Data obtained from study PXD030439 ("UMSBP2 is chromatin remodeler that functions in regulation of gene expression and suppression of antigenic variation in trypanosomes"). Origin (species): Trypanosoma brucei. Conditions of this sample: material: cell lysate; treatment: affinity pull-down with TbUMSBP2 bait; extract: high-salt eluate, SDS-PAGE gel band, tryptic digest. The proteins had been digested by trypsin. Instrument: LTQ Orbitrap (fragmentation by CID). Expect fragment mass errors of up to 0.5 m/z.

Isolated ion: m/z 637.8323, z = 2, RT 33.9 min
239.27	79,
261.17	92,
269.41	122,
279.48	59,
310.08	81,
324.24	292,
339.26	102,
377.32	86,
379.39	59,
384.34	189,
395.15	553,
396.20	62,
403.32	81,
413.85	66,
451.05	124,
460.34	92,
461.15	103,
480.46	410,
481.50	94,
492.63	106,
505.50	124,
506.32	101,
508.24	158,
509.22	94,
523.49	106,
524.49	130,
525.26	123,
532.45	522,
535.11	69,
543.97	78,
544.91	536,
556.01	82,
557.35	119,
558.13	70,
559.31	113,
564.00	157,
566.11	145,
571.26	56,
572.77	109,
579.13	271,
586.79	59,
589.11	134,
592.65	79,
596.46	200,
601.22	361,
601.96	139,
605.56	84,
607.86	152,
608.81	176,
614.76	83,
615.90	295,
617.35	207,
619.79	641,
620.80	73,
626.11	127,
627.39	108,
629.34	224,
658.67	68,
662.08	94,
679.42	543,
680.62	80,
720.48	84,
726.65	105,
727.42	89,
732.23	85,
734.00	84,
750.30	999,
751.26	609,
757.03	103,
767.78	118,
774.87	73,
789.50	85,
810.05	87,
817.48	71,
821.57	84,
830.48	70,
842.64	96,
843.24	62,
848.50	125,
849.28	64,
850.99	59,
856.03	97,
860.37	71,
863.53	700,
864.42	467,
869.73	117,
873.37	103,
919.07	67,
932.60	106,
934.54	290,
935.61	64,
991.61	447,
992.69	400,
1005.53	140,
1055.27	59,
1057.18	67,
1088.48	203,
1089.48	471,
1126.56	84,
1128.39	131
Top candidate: WPGAIAFAAEGGK - 99%
Error: +3.5 ppm
Explained intensity: 35%
Cleavages seen: 9 of 12
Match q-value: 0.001
Neutral mass: 1273.650 Da
Residues the ladder does not order: A9-E10, G11-K13
Peak identities:
mz,ion
261.17,y3
384.34,a4
461.15,y5
532.45,y6
544.91,y12^2
596.46,b6
679.42,y7
680.62,y7+i
750.30,y8
751.26,y8+i
863.53,y9
864.42,y9+i
934.54,y10
935.61,y10+i
991.61,y11
1088.48,y12